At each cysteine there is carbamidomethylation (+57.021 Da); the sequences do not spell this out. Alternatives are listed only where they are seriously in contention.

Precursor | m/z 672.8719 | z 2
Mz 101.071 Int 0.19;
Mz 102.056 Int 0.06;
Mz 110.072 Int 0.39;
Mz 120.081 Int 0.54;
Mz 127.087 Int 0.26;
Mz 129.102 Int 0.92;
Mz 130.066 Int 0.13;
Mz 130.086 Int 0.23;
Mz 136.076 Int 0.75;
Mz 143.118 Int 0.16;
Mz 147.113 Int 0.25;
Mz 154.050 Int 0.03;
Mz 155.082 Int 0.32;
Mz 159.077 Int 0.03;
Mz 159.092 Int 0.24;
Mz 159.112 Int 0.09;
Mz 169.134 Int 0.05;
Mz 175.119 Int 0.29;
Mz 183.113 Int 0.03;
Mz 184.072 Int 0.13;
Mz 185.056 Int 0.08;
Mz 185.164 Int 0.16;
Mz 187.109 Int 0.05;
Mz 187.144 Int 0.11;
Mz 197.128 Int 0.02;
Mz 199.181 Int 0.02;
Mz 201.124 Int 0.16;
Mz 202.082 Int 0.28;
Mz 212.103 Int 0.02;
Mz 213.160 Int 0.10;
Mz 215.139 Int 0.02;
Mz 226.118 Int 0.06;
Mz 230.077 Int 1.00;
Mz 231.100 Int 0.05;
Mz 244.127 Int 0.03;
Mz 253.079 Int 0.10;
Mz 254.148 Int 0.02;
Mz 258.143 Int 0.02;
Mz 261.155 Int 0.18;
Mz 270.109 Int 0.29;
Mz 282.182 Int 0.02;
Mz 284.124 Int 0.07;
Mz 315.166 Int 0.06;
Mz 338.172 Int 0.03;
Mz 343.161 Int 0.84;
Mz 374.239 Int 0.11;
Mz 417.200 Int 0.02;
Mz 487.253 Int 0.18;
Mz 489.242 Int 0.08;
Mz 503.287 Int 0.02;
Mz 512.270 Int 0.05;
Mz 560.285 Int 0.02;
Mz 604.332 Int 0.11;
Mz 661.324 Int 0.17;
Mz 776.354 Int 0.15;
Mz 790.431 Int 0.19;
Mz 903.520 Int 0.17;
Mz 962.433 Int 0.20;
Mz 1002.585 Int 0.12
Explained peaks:
147.113 → y_1
261.155 → y_2
374.239 → y_3
503.287 → y_4
604.332 → y_5
790.431 → y_7
903.520 → y_8
1002.585 → y_9
230.077 → b_2
343.161 → b_3
129.102 → y_1-H2O
130.086 → y_1-NH3
244.127 → y_2-NH3
202.082 → a_2
315.166 → a_3
417.200 → internal SVTE
102.056 → immonium E
Interpretation: NDIVLSVTELNK (prob. 0.99)
Mods: none
Monoisotopic mass: 1343.7296 Da
Mass error: -0.3 ppm
Intensity explained: 44%
Backbone bonds with an ion: 9 of 11
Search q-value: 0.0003
Measured neutral mass: 1343.729 Da
Order not fixed by the main ion series: N1-D2, S6-V7

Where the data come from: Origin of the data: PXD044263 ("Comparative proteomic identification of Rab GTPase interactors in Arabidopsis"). The material is from Arabidopsis thaliana. Proteins were subjected to digestion with trypsin. For these measurements the instrument was Q Exactive.